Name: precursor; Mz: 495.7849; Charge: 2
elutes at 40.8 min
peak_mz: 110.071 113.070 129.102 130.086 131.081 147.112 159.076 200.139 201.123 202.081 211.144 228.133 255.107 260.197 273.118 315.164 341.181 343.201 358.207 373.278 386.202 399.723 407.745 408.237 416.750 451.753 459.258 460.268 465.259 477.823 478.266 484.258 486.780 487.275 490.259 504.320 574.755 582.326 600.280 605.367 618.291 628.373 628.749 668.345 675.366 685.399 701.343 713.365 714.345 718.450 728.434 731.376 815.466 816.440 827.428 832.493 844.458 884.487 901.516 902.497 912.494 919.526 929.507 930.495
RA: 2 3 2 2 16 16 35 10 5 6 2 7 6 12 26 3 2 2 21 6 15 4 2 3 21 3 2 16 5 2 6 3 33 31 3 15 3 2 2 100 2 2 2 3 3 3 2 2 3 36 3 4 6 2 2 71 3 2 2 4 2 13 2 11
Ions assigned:
| m/z | ion |
|---|---|
| 129.102 | y1-H2O |
| 130.086 | y1-NH3 |
| 131.081 | a2 |
| 147.112 | y1 |
| 159.076 | b2 |
| 200.139 | internal NI-CO |
| 202.081 | internal SN |
| 228.133 | internal NI |
| 255.107 | b3-H2O |
| 260.197 | y2 |
| 273.118 | b3 |
| 315.164 | internal SNI |
| 358.207 | a4 |
| 373.278 | y3 |
| 386.202 | b4 |
| 407.745 | y7-H2O 2+ |
| 408.237 | y7-NH3 2+ |
| 416.750 | y7 2+ |
| 451.753 | y8-NH3 2+ |
| 460.268 | y8 2+ |
| 486.780 | precursor-H2O 2+ |
| 487.275 | precursor-NH3 2+ |
| 504.320 | y4 |
| 600.280 | b6-H2O |
| 605.367 | y5 |
| 618.291 | b6 |
| 713.365 | b7-H2O |
| 714.345 | b7-NH3 |
| 718.450 | y6 |
| 731.376 | b7 |
| 815.466 | y7-NH3 |
| 827.428 | b8-NH3 |
| 832.493 | y7 |
| 844.458 | b8 |
| 901.516 | y8-H2O |
| 902.497 | y8-NH3 |
| 919.526 | y8 |
Best hit: ASNITMILK
Assignment confidence: 99%
Alternatives: nothing close
Modified residues: none
Formula: C43H79N11O13S
Calculated mass: 989.5580 Da
Intensity explained: 87%

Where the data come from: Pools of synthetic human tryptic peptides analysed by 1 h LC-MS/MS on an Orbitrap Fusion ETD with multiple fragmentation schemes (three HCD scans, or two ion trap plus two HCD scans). Experimental condition: run type: standard. How were the ions fragmented? By HCD. Origin: chemical peptide synthesis.